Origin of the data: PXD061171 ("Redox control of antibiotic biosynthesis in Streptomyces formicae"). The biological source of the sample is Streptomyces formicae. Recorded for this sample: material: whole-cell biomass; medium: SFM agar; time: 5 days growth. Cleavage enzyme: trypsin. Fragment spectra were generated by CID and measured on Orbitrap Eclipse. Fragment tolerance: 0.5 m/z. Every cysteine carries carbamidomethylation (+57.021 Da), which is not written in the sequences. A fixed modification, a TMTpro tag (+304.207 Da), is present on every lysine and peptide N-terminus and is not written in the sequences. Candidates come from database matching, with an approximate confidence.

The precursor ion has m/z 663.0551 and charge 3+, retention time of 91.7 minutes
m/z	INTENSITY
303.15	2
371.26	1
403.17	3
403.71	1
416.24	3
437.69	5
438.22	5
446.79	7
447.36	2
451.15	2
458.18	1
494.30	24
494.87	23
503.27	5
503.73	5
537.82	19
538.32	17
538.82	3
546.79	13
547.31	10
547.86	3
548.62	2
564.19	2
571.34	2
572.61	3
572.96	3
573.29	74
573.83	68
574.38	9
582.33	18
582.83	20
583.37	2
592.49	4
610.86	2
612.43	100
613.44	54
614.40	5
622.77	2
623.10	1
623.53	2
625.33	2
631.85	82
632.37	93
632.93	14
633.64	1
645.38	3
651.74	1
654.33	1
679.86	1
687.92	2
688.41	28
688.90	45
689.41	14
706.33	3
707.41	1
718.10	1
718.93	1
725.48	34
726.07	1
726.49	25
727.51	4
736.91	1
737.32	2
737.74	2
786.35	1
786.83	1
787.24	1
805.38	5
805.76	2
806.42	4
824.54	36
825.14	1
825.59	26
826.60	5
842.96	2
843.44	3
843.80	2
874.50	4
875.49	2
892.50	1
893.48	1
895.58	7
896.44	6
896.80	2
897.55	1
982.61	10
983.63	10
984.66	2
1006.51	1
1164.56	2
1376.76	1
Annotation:
416.24 y3+ +LQR
612.43 y5+ +PV
725.48 y6+ +L
824.54 y7+ +V
895.58 y8+ +A
982.61 y9+ +S
706.33 b4+
805.38 b5+ +V
546.79 b8++ +SLS
582.33 b9++ +A
631.85 b10++ +V
874.50 b6-H2O+
537.82 b8-H2O++
573.29 b9-H2O++
688.41 b11++ or b4-H2O+
613.44 y5+ M+1
707.41 b4+ M+1
875.49 b6-H2O+ M+1
Sequences that fit:
* SGEQVSLSAVLPVLQR	0.99
Mods: only the fixed ones; Chemical formula: C81[13C]7H152N22[15N]2O27; Monoisotopic mass: 1986.1434 Da; Error: +0.0 ppm; Share of listed intensity explained: 48%; Bond coverage: 8 of 15; Taxon: Streptomyces formicae; Residues whose order the peaks leave open: S1-Q4, S6-L7, P12-V13, L14-R16